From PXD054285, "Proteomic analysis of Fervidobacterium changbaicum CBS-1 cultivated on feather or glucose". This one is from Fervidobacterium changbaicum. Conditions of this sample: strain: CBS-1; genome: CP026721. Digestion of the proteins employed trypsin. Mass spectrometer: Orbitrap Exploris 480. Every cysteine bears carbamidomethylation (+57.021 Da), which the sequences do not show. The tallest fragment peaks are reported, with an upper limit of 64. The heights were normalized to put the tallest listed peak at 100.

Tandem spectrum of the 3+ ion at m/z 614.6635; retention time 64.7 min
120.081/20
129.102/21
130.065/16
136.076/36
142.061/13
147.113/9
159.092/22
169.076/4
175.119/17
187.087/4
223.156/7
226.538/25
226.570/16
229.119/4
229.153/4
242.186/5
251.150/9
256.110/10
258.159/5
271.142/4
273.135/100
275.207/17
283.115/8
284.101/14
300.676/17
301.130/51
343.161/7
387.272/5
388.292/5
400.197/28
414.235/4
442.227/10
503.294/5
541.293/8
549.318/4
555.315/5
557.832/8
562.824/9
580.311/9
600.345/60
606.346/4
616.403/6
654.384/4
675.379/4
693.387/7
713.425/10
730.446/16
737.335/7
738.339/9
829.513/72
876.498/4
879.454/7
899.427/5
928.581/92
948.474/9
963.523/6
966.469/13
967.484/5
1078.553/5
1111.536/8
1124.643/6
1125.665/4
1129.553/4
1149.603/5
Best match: HLLDTIADSYIPAKER (99%)
Formula: C82H132N22O26
Calculated mass: 1840.9683 Da
Bond coverage: 10 of 15
Protein's organism: Fervidobacterium changbaicum
Precursor neutral mass: 1840.969 Da
Order not fixed by the main ion series: H1-L2, L3-T5, A13-E15
Matched peaks:
120.081/20 [unassigned]
129.102/21 [unassigned]
130.065/16 [unassigned]
136.076/36 [imm. Y]
142.061/13 [unassigned]
147.113/9 [unassigned]
159.092/22 [unassigned]
169.076/4 [unassigned]
175.119/17 [y1]
187.087/4 [unassigned]
223.156/7 [a2]
226.538/25 [unassigned]
226.570/16 [unassigned]
229.119/4 [unassigned]
229.153/4 [unassigned]
242.186/5 [unassigned]
251.150/9 [b2]
256.110/10 [unassigned]
258.159/5 [unassigned]
271.142/4 [unassigned]
273.135/100 [unassigned]
275.207/17 [unassigned]
283.115/8 [unassigned]
284.101/14 [unassigned]
300.676/17 [y5²⁺]
301.130/51 [unassigned]
343.161/7 [unassigned]
387.272/5 [unassigned]
388.292/5 [unassigned]
400.197/28 [unassigned]
414.235/4 [unassigned]
442.227/10 [unassigned]
503.294/5 [y4]
541.293/8 [unassigned]
549.318/4 [unassigned]
555.315/5 [unassigned]
557.832/8 [unassigned]
562.824/9 [unassigned]
580.311/9 [b5]
600.345/60 [y5]
606.346/4 [unassigned]
616.403/6 [unassigned]
654.384/4 [unassigned]
675.379/4 [b6-H2O]
693.387/7 [b6]
713.425/10 [y6]
730.446/16 [unassigned]
737.335/7 [unassigned]
738.339/9 [unassigned]
829.513/72 [unassigned]
876.498/4 [y7]
879.454/7 [b8]
899.427/5 [unassigned]
928.581/92 [unassigned]
948.474/9 [b9-H2O]
963.523/6 [y8]
966.469/13 [unassigned]
967.484/5 [unassigned]
1078.553/5 [y9]
1111.536/8 [b10-H2O]
1124.643/6 [unassigned]
1125.665/4 [unassigned]
1129.553/4 [b10]
1149.603/5 [y10]